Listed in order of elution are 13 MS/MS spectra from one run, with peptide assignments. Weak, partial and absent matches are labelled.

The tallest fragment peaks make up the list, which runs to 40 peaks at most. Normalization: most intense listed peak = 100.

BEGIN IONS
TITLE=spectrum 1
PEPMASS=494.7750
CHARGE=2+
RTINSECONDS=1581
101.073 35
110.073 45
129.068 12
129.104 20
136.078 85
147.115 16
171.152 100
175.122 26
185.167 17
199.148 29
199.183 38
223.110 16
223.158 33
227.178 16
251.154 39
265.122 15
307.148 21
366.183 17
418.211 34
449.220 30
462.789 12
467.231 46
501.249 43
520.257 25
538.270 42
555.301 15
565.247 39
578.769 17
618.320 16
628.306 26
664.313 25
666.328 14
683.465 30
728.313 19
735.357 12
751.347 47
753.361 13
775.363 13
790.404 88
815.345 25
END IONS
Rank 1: VVTENAVEK - probable
Elemental formula: C42H73N11O16 | Mass error: +11.9 ppm | Cleavages seen: 2 of 8 | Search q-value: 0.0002
Fragment matches:
y1: 147.115
y7: 790.404
b2: 199.148
a2: 171.152

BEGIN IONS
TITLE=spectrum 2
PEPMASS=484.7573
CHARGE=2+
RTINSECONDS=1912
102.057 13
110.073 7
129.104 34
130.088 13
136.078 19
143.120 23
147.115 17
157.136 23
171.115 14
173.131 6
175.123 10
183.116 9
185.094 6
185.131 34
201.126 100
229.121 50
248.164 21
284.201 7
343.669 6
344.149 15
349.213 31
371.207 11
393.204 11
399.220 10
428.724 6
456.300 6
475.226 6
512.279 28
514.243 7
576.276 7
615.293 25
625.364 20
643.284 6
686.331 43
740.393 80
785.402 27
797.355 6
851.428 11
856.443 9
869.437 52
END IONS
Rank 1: VEDIYTTK - secure
Elemental formula: C43H69N9O16 | Mass error: +14.3 ppm | Cleavages seen: 7 of 7 | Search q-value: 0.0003
Fragment matches:
y1: 147.115
y2: 248.164
y3: 349.213
y4: 512.279
y5: 625.364
y6: 740.393
y7: 869.437
b2: 229.121
b3: 344.149
y1-H2O: 129.104
y1-NH3: 130.088
y7-H2O: 851.428
a2: 201.126
immonium E: 102.057
immonium Y: 136.078

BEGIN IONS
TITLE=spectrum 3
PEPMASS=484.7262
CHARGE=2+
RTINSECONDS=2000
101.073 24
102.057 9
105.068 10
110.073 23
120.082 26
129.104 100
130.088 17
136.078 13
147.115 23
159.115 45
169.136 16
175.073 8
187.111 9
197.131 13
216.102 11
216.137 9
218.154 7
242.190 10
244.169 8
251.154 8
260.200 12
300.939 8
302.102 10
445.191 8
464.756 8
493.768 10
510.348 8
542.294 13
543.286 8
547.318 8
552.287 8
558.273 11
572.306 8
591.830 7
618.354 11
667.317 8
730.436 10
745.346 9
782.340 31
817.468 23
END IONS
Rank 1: SVDDFTER - probable
Elemental formula: C40H61N11O17 | Mass error: +13.6 ppm | Cleavages seen: 3 of 7 | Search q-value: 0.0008
Fragment matches:
y4: 552.287
y5: 667.317
y6: 782.340
b2: 187.111
a2: 159.115
immonium F: 120.082

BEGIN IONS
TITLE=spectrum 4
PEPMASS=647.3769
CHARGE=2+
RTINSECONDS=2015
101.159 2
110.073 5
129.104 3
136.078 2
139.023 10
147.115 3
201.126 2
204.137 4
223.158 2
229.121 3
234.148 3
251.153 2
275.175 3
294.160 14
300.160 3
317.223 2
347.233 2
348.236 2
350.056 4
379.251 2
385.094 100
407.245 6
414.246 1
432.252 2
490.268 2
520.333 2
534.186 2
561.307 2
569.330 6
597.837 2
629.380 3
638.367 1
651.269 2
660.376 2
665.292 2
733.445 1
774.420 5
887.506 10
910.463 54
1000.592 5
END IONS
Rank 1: VGHIINVASQAGK - secure
Elemental formula: C56H96N18O17 | Mass error: +14.8 ppm | Cleavages seen: 11 of 12 | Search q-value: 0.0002
Fragment matches:
y1: 147.115
y2: 204.137
y3: 275.175
y5: 490.268
y6: 561.307
y7: 660.376
y8: 774.420
y9: 887.506
y10: 1000.592
y11²⁺: 569.330
y12²⁺: 597.837
b3: 294.160
b4: 407.245
b5: 520.333
b7: 733.445
a2: 129.104
a4: 379.251
p-H2O²⁺: 638.367
immonium H: 110.073

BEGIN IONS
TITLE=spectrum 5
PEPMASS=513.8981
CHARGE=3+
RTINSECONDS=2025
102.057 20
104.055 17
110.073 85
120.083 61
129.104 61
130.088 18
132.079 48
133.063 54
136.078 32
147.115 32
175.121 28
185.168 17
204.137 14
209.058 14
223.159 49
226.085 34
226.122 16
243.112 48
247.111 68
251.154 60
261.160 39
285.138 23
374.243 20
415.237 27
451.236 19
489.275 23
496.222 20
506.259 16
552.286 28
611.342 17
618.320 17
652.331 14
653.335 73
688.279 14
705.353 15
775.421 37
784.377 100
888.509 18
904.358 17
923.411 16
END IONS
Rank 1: EYFHETDEDINK - probable
Elemental formula: C67H94N16O26 | Mass error: +12.9 ppm | Cleavages seen: 5 of 11 | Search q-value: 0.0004
Fragment matches:
y1: 147.115
y2: 261.160
y3: 374.243
y4: 489.275
y5: 618.320
y1-H2O: 129.104
y1-NH3: 130.088
b5-H2O: 688.279
b7-H2O: 904.358
a1: 102.057
immonium H: 110.073
immonium F: 120.083
immonium Y: 136.078
Likely also present: HLVFNPNGK, charge 2, m/z 513.29; its peaks: y2 204.137, b2 251.154, y4 415.237, b5 611.342, y7 775.421, y8 888.509

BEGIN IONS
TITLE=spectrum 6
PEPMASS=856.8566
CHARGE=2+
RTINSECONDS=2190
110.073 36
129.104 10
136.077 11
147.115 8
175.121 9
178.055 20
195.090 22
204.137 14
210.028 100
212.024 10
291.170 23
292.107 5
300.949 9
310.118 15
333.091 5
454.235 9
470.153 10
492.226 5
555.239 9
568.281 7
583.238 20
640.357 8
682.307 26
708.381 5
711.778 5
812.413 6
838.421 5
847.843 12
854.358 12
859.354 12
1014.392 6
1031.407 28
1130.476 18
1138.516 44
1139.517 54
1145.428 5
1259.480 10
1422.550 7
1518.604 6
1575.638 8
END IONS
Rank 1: HGDC[+57.0215]IVGDC[+57.0215]MNYSGK - secure
Elemental formula: C68H105N21O25S3 | Mass error: +13.6 ppm | Cleavages seen: 13 of 14 | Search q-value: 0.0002
Fragment matches:
y1: 147.115
y2: 204.137
y3: 291.170
y4: 454.235
y5: 568.281
y7: 859.354
y9: 1031.407
y10: 1130.476
y14: 1575.638
b2: 195.090
b3: 310.118
b4: 470.153
b5: 583.238
b6: 682.307
b8: 854.358
b9: 1014.392
b10: 1145.428
b11: 1259.480
b12: 1422.550
b12²⁺: 711.778
y1-H2O: 129.104
b3-H2O: 292.107
a5: 555.239
p-H2O²⁺: 847.843
int(GDC[+57.0215]): 333.091
immonium H: 110.073
immonium Y: 136.077

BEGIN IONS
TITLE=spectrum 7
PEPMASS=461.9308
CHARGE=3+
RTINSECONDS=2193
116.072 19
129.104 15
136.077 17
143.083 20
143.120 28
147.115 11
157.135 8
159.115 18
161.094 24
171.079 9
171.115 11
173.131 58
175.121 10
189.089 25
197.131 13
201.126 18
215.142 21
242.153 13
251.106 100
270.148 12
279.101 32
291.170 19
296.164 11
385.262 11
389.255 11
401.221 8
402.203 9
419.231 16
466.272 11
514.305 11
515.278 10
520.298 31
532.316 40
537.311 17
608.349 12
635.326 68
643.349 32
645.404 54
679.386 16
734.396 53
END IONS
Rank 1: GIALGTSAHAIGTSK - probable
Elemental formula: C59H102N18O20 | Mass error: +13.6 ppm | Cleavages seen: 4 of 14 | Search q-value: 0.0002
Fragment matches:
y1: 147.115
y11²⁺: 515.278
b2: 171.115
b3: 242.153
a2: 143.120

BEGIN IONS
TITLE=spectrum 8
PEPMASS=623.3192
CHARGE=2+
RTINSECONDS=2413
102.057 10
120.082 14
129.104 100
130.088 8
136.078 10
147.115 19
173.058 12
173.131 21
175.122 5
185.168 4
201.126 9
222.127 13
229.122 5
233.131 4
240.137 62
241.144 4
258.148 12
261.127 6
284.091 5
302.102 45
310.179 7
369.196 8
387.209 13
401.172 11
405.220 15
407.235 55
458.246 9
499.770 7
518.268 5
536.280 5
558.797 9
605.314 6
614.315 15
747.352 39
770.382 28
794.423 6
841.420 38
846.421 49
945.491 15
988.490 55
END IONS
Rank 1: EKFAFSEPYK - secure
Elemental formula: C60H84N12O17 | Mass error: +12.9 ppm | Cleavages seen: 8 of 9 | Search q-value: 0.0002
Fragment matches:
y1: 147.115
y2: 310.179
y3: 407.235
y4: 536.280
y6: 770.382
y7: 841.420
y8: 988.490
y9²⁺: 558.797
b2: 258.148
b3: 405.220
y1-H2O: 129.104
y1-NH3: 130.088
y4-H2O: 518.268
b2-H2O: 240.137
b3-H2O: 387.209
b4-H2O: 458.246
b5-H2O: 605.314
a1: 102.057
p-H2O²⁺: 614.315
int(PY-CO): 233.131
int(PY): 261.127
immonium F: 120.082
immonium Y: 136.078

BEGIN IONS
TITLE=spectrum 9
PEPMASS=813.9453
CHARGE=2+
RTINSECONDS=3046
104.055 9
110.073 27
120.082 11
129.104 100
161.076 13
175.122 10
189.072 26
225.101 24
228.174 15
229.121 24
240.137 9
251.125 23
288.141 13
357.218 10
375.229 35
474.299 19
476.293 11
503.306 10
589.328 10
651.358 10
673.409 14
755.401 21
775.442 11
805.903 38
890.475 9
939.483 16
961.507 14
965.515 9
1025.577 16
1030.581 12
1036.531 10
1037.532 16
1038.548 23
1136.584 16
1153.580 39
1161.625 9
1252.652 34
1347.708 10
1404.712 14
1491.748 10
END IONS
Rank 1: GMVNTVSHLVDVKEV - probable
Elemental formula: C70H119N19O23S | Mass error: +19.3 ppm | Cleavages seen: 8 of 14 | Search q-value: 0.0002
Fragment matches:
y3: 375.229
y4: 474.299
y5: 589.328
y9: 1025.577
b2: 189.072
b3: 288.141
b9: 939.483
b10: 1038.548
b11: 1153.580
b12: 1252.652
b14²⁺: 755.401
y2-H2O: 229.121
y3-H2O: 357.218
a2: 161.076
int(SH): 225.101
int(VK): 228.174
immonium M: 104.055
immonium H: 110.073

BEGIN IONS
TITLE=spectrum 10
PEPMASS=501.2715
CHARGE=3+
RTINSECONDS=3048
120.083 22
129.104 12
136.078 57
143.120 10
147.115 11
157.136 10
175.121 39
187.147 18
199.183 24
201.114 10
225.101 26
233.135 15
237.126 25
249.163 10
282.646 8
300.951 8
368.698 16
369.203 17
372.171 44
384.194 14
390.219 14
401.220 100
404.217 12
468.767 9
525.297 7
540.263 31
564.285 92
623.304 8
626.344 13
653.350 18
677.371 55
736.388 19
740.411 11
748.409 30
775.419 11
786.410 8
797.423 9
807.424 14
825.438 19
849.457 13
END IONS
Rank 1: SHFPALTALYPER - secure
Elemental formula: C70H104N18O19 | Mass error: +13.4 ppm | Cleavages seen: 9 of 12 | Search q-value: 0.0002
Fragment matches:
y1: 175.121
y3: 401.220
y3²⁺: 201.114
y4: 564.285
y4²⁺: 282.646
y5: 677.371
y6: 748.409
y7: 849.457
b2: 225.101
b3: 372.171
b5: 540.263
b6: 653.350
b8: 825.438
y3-NH3: 384.194
b7-H2O: 736.388
b7-H2O²⁺: 368.698
b8-H2O: 807.424
b8-H2O²⁺: 404.217
immonium F: 120.083
immonium Y: 136.078

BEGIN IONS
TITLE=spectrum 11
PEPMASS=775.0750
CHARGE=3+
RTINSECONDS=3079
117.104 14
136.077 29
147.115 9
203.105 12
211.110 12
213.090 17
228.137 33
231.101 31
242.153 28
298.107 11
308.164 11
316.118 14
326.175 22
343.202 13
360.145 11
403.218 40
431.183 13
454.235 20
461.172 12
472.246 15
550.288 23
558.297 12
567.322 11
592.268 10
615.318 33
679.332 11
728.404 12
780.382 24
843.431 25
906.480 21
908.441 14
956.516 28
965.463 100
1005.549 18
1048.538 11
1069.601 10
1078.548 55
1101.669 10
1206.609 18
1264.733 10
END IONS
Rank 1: VQESSGNANTAYLESELAALKK - uncertain
Fragment matches:
y1: 147.115
y10: 1101.669
y11: 1264.733
y20²⁺: 1048.538
b2: 228.137
b2-NH3: 211.110
immonium Y: 136.077
Likely also present: ETLQLGQTEFPMR, charge 2, m/z 775.40; its peaks: b2 231.101, y3 403.218, b4 472.246, y4 550.288, y5 679.332, y6 780.382, y7 908.441, y8 965.463, y9 1078.548, y10 1206.609

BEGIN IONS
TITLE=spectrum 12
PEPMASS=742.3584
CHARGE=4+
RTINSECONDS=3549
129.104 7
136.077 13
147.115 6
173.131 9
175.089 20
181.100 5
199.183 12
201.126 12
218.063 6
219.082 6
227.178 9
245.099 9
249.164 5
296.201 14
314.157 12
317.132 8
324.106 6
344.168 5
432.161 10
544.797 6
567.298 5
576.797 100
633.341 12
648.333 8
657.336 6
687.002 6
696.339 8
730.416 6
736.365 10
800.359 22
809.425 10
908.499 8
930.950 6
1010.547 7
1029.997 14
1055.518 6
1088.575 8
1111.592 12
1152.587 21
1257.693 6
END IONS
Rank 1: ISLYC[+57.0215]GVDPTGDSMHIGHLIPFM[+15.9949]MMK - outside chance; alternatively ISLYC[+57.0215]GVDPTGDSMHIGHLIPFMM[+15.9949]MK - outside chance; alternatively ISLYC[+57.0215]GVDPTGDSMHIGHLIPFMMM[+15.9949]K - outside chance
Fragment matches for the leading candidate:
y1: 147.115
y6: 800.359
y16²⁺: 930.950
y18²⁺: 1029.997
y18³⁺: 687.002
b2: 201.126
y1-H2O: 129.104
y6-CH4SO: 736.365
b3-H2O: 296.201
a2: 173.131
int(C[+57.0215]GV): 317.132
int(C[+57.0215]GVD): 432.161
immonium Y: 136.077

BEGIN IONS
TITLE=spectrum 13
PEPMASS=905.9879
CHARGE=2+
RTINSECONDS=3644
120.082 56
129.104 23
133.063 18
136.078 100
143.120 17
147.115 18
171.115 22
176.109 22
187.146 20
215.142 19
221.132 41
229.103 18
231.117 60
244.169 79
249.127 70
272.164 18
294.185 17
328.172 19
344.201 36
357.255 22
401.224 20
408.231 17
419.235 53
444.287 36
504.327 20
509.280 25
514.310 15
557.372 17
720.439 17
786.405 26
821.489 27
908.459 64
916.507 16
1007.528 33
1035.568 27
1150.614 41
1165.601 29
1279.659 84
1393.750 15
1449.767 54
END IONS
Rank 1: FTIGIEDDVTYLSLPK - secure
Elemental formula: C84H131N17O27 | Mass error: +11.7 ppm | Cleavages seen: 12 of 15 | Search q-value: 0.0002
Fragment matches:
y1: 147.115
y2: 244.169
y3: 357.255
y4: 444.287
y5: 557.372
y6: 720.439
y7: 821.489
y10: 1150.614
y11: 1279.659
y13: 1449.767
b2: 249.127
b4: 419.235
y1-H2O: 129.104
b2-H2O: 231.117
b3-H2O: 344.201
b4-H2O: 401.224
b5-H2O: 514.310
a2: 221.132
int(IG-CO): 143.120
int(IG): 171.115
int(TI-CO): 187.146
int(TI): 215.142
int(TIG): 272.164
immonium F: 120.082
immonium Y: 136.078

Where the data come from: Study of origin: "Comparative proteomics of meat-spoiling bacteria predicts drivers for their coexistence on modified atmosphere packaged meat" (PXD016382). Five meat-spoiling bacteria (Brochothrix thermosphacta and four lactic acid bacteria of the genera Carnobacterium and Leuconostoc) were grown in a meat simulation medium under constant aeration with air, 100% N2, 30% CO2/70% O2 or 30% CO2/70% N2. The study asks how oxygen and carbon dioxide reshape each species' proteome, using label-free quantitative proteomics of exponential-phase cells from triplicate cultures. The sample: material: bacterial cells; medium: meat simulation medium; time: exponential growth phase. Digested with trypsin. Instrument: Q Exactive HF-X (fragmentation by HCD).